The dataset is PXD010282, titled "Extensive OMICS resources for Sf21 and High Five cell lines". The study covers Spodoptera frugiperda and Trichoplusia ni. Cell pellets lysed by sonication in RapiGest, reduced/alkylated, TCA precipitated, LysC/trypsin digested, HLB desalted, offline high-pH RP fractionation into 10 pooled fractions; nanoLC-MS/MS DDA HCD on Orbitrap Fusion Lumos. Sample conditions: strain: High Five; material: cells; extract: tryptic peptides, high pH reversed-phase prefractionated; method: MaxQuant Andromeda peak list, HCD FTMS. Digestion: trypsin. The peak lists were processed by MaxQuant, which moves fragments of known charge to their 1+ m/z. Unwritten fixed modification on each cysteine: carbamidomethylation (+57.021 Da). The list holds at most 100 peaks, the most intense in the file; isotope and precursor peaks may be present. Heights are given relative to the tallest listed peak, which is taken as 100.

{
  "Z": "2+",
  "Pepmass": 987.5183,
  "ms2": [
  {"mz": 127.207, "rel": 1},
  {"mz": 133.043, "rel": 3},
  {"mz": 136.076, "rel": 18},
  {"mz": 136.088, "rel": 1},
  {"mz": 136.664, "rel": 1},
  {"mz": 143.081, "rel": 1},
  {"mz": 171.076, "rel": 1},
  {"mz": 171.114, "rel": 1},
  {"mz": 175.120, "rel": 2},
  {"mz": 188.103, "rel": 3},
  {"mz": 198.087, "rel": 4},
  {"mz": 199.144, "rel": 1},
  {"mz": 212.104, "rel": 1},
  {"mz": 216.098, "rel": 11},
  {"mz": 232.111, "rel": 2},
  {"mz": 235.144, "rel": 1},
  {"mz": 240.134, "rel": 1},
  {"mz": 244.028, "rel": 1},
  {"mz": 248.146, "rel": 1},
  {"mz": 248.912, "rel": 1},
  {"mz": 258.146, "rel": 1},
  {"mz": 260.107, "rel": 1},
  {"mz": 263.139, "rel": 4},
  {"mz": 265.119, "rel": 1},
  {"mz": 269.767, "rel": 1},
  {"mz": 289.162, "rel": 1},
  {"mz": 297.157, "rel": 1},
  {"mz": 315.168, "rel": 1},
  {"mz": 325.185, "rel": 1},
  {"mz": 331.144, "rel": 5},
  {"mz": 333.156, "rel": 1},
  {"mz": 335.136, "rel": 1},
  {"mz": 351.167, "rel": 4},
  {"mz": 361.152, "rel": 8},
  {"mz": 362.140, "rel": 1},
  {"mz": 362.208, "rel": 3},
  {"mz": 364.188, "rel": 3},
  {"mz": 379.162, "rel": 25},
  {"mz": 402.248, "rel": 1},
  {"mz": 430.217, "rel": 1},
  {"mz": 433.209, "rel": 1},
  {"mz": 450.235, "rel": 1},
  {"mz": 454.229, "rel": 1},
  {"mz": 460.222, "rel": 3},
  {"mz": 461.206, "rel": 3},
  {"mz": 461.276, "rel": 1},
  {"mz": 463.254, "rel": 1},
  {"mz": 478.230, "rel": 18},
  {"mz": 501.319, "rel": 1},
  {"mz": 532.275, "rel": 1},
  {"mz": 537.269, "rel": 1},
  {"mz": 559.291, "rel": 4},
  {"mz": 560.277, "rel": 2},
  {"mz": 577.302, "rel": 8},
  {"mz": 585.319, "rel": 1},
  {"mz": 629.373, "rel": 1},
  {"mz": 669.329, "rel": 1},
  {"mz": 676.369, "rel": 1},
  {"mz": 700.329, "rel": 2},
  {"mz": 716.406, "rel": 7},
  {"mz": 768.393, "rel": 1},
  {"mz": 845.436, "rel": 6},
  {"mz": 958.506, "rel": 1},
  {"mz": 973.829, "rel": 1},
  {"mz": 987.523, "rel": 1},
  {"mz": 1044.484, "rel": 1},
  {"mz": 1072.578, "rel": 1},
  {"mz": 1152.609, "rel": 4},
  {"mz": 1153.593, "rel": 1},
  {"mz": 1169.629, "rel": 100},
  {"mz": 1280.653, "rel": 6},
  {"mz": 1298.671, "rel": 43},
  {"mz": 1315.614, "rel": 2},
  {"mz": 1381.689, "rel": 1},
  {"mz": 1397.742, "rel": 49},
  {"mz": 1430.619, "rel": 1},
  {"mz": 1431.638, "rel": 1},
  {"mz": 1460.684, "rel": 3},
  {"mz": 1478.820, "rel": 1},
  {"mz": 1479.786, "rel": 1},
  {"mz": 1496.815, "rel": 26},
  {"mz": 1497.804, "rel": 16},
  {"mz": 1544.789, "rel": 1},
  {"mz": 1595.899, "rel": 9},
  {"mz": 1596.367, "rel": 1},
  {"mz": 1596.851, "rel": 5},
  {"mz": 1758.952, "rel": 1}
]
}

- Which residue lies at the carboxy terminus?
  R, arginine.

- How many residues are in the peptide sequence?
  Length: 17 residues.

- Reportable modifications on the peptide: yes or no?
  None to report.

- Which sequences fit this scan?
  NTYVVVEPNIESQVLNR
Conf.: firm, 99%

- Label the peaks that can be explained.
  imm(Y) (136.076); y1 (175.120); a2 (188.103); b2-H2O (198.087); int(VV) (199.144); int(PN) (212.104); b2 (216.098); int(YV-CO) (235.144); int(YV) (263.139); int(TY) (265.119); y2 (289.162); int(SQV-H2O) (297.157); int(SQV) (315.168); int(PNI) (325.185); a3 (351.167); b3-H2O (361.152); b3-NH3 (362.140); int(YVV) (362.208); int(TYV) (364.188); b3 (379.162); y3 (402.248); a4 (450.235); int(EPNI) (454.229); b4-H2O (460.222); b4-NH3 (461.206); int(YVVV) (461.276); int(TYVV) (463.254); b4 (478.230); y4 (501.319); b5-H2O (559.291); b5-NH3 (560.277); b5 (577.302); y10++ (585.319); y5 (629.373); b6 (676.369); y6 (716.406); parent++ (987.523); y9 (1072.578); y10-NH3 (1152.609); y10 (1169.629); y11-H2O (1280.653); y11 (1298.671); y12 (1397.742); y13-H2O (1478.820); y13-NH3 (1479.786); y13 (1496.815); y14 (1595.899); y15 (1758.952)

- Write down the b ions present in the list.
  b2, b3, b4, b5 and b6.